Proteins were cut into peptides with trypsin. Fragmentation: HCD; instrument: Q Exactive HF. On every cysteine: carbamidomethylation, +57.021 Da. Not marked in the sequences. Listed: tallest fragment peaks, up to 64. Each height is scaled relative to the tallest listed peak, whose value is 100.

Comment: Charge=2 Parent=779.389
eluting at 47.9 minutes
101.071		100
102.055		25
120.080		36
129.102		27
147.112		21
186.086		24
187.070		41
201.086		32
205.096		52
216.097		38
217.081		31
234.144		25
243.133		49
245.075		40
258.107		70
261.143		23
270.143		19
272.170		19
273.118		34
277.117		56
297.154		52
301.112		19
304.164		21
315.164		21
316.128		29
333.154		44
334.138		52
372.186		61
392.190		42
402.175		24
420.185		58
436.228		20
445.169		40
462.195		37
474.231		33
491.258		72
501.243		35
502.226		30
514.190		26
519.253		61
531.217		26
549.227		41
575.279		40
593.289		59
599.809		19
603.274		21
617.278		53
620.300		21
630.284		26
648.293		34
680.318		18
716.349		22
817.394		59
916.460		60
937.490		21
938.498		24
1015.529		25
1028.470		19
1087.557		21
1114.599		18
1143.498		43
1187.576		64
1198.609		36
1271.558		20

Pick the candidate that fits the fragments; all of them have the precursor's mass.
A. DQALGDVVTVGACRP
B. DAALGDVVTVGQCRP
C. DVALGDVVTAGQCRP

Option B. Ion matches (b and y): 1 for A, 9 for B and 2 for C.

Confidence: 99%
Assignments: 101.071 Imm-Q, 258.107 b_3, 1187.576 y_11, 916.460 y_8, 817.394 y_7, 617.278 y_5, 187.070 b_2, 1015.529 y_9, 716.349 y_6, 272.170 y_2